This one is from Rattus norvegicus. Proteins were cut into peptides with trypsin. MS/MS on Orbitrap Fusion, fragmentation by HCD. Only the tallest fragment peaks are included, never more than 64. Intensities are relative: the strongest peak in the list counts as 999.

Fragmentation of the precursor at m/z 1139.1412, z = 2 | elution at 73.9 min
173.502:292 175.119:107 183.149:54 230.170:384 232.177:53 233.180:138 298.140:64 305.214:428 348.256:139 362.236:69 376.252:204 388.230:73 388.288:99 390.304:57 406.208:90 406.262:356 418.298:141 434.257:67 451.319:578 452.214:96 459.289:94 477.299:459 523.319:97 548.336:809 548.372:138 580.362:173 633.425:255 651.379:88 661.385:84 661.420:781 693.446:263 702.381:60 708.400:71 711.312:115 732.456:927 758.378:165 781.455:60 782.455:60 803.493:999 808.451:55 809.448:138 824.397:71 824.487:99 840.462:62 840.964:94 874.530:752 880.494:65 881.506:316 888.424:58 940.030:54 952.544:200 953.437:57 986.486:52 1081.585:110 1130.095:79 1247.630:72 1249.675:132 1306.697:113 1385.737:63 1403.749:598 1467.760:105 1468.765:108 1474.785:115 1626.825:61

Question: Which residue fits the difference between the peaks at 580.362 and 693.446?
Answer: A difference of 113.084 is observed; it matches leucine or isoleucine (L/I), residue mass 113.084.

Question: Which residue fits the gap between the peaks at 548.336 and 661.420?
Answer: Difference 113.084, in line with leucine or isoleucine (L/I) (residue mass 113.084).

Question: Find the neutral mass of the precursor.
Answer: First m/z − 1.00728, then × 2: 2276.268 Da.

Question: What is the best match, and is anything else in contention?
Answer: [+304.2071]-TAALAAAPGPAEAGMLEK[+304.2071] (prob. 99%)

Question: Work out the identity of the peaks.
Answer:
  298.140 int(PAE)
  305.214 tag ion
  406.262 b1
  451.319 y1
  452.214 int(PGPAE)
  459.289 b2-H2O
  477.299 b2
  548.336 b3
  580.362 y2
  633.425 a4
  661.420 b4
  693.446 y3
  702.381 y11++
  732.456 b5
  803.493 b6
  824.487 y4
  874.530 b7
  881.506 y5
  952.544 y6
  1081.585 y7
  1249.675 y9
  1306.697 y10
  1385.737 y11-H2O
  1403.749 y11
  1474.785 y12

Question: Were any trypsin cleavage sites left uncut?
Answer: There are none.